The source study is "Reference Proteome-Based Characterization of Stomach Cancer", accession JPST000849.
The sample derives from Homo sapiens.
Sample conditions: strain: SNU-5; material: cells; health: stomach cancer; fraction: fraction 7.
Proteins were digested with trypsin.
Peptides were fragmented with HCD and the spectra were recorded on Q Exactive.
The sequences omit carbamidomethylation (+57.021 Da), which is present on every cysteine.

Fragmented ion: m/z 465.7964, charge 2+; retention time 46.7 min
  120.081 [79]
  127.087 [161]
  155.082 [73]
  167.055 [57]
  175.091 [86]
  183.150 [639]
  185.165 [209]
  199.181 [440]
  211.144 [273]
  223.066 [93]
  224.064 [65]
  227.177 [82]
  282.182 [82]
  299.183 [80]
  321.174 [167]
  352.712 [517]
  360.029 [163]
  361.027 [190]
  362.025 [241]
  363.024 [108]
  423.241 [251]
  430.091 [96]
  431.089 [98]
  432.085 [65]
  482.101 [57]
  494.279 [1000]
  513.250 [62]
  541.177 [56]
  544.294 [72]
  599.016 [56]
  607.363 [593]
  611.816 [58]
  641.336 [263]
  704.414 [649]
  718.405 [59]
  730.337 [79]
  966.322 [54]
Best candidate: LLPLAANGR(+6)
Estimated confidence: 99%
Mods: a heavy SILAC label on R9; Calculated mass: 929.5754 Da; Mass error: +3.1 ppm; Share of listed intensity explained: 61%; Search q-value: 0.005; Protein match: UPF0598 protein C8orf82 (C8orf82, Q6P1X6); Residues: 145-153; Organism: Homo sapiens; Order not shown by the fragments: A6-R9
Identified fragments: 494.279 y5 | 704.414 y7 | 183.150 internal LP-CO | 607.363 y6 | 352.712 y7(2+) | 199.181 a2 | 211.144 internal LP | 423.241 y4 | 227.177 b2 | 282.182 internal PLA